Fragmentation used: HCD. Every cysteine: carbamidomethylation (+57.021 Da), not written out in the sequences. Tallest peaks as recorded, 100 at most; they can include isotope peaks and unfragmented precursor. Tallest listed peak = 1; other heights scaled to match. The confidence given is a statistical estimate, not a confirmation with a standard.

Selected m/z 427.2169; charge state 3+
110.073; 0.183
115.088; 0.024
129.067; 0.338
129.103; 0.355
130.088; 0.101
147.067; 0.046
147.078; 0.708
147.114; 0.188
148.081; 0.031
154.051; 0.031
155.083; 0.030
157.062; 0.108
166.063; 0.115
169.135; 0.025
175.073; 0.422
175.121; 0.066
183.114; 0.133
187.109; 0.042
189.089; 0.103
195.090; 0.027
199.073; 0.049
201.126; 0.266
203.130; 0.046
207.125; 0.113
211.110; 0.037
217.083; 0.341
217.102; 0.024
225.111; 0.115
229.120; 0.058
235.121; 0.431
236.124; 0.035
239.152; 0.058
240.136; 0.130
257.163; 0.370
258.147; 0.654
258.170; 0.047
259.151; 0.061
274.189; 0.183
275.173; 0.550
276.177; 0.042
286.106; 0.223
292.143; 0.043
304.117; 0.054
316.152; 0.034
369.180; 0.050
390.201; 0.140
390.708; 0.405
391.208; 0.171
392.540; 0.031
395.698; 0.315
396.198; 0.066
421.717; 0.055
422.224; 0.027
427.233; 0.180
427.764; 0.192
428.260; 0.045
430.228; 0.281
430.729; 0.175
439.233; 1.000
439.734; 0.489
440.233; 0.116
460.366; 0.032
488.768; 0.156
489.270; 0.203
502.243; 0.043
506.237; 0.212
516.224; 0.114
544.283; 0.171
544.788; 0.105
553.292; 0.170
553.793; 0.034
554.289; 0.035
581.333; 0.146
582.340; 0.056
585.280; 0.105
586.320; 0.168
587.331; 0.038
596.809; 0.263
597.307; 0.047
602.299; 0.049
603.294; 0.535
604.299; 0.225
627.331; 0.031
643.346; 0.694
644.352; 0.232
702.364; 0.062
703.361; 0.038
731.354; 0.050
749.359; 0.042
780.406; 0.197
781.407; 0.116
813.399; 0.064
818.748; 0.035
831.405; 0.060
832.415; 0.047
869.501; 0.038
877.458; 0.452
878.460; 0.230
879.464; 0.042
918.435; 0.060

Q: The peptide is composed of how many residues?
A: Residues: 12.

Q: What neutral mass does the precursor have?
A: 1278.629 Da; that is (m/z − 1.00728) times 3.

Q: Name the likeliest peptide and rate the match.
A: SSEVPHGPVDQK (near certain)

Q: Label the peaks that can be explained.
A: 439.233 is y(8)^2, 147.078 is a(2), 643.346 is y(6), 258.147 is y(2)-NH3, 275.173 is y(2), 603.294 is int PHGPVD, 439.734 is y(8)^2 iso1, 877.458 is y(8), 235.121 is int PH, 175.073 is b(2), 390.708 is y(7)^2, 257.163 is y(2)-H2O, 129.103 is y(1)-H2O, 217.083 is int SE, 430.228 is y(8)-H2O^2, 201.126 is int EV-CO, 596.809 is y(11)^2, 644.352 is y(6) iso1, 878.460 is y(8) iso1, 604.299 is int PHGPVD iso1, 286.106 is b(3)-H2O, 489.270 is y(4), 780.406 is y(7), 147.114 is y(1), 110.073 is imm. H, 430.729 is y(8)-H2O^2 iso1, 544.283 is y(10)-H2O^2, 391.208 is y(7)^2 iso1, 553.292 is y(10)^2, 586.320 is y(5), 488.768 is y(9)^2, 390.201 is y(3), 781.407 is y(7) iso1, 440.233 is y(8)^2 iso2, 207.125 is int PH-CO, 157.062 is b(2)-H2O, 544.788 is y(10)-H2O^2 iso1, 189.089 is int SE-CO, 130.088 is y(1)-NH3, 259.151 is y(2)-NH3 iso1, 229.120 is int EV, 304.117 is b(3), 369.180 is int GPVD, 199.073 is int SE-H2O, 597.307 is y(11)^2 iso1, 292.143 is int PHG, 276.177 is y(2) iso1, 879.464 is y(8) iso2, 211.110 is int EV-H2O, 236.124 is int PH iso1, 316.152 is int SEV, 553.793 is y(10)^2 iso1, 148.081 is a(2) iso1, 155.083 is int GP, 195.090 is int HG

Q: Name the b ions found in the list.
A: b2 and b3.

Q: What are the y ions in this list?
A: y1, y2, y3, y4, y5, y6, y7, y8, y9, y10 and y11.

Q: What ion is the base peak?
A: m/z 439.233 = y(8)^2; the last 8 residues (PHGPVDQK), charge 2+.